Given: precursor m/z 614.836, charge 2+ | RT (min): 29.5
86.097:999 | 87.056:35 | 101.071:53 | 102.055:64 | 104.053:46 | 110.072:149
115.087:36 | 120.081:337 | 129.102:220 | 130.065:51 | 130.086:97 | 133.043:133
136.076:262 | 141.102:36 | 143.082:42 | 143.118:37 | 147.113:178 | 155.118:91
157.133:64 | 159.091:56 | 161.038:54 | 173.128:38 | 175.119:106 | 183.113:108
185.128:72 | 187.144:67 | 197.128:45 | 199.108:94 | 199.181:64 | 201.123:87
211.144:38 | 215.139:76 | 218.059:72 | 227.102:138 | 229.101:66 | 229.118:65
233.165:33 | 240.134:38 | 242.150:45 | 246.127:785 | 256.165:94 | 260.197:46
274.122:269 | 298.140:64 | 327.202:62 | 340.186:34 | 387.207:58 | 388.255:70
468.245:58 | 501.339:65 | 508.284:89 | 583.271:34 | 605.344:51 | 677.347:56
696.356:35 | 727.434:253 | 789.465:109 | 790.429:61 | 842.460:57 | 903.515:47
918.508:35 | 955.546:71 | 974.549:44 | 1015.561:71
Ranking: {"C(cam)LLDPEIGAIK": "99%"}
Chemical formula: C54H93N13O17S | Backbone bonds with an ion: 7 of 10 | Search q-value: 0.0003 | Observed mass: 1227.657 Da | Residues whose order the peaks leave open: C1-L2, P5-E6, G8-A9
Annotation: 147.113: y1 | 260.197: y2 | 388.255: y4 | 501.339: y5 | 727.434: y7 | 842.460: y8 | 955.546: y9 | 274.122: b2 | 387.207: b3 | 129.102: y1-H2O | 130.086: y1-NH3 | 133.043: a1 | 246.127: a2 | 157.133: internal AI-CO | 185.128: internal AI | 199.108: internal PE-CO | 201.123: internal LD-CO | 227.102: internal PE | 229.118: internal LD | 242.150: internal IGA | 340.186: internal PEI | 468.245: internal PEIGA | 86.097: imm(L/I) | 102.055: imm(E)

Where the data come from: Cleavage enzyme: trypsin. The peptide ions were fragmented by HCD; the mass spectrometer was Q Exactive.